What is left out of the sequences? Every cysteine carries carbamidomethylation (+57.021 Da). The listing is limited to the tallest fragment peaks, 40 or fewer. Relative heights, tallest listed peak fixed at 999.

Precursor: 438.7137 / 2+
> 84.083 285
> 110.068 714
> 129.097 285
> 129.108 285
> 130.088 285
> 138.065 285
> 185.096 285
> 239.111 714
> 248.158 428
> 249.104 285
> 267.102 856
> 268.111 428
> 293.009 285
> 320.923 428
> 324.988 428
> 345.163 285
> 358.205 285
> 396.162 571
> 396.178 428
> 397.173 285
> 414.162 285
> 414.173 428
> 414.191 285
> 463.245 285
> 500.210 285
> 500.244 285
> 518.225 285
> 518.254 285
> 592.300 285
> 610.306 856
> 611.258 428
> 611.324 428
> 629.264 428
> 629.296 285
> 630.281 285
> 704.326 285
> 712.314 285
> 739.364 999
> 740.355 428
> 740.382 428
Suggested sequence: HEFSQTK
Certainty: almost certain, 98%
Other candidates: none
Formula: C38H57N11O13 | Theoretical neutral mass: 875.4137 Da | Intensity explained: 51% | Bond coverage: 4 of 6 | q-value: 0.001 | Measured neutral mass: 875.413 Da | Order taken from the database: S4-Q5, T6-K7
Identified fragments: 248.158 y2 | 463.245 y4 | 610.306 y5 | 739.364 y6 | 267.102 b2 | 414.173 b3 | 629.264 b5 | 130.088 y1-NH3 | 358.205 y3-H2O | 592.300 y5-H2O | 249.104 b2-H2O | 396.162 b3-H2O | 611.258 b5-H2O | 712.314 b6-H2O | 110.068 a1 | 239.111 a2

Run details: The sample: organism: Helicobacter pylori. Cleavage enzyme: trypsin.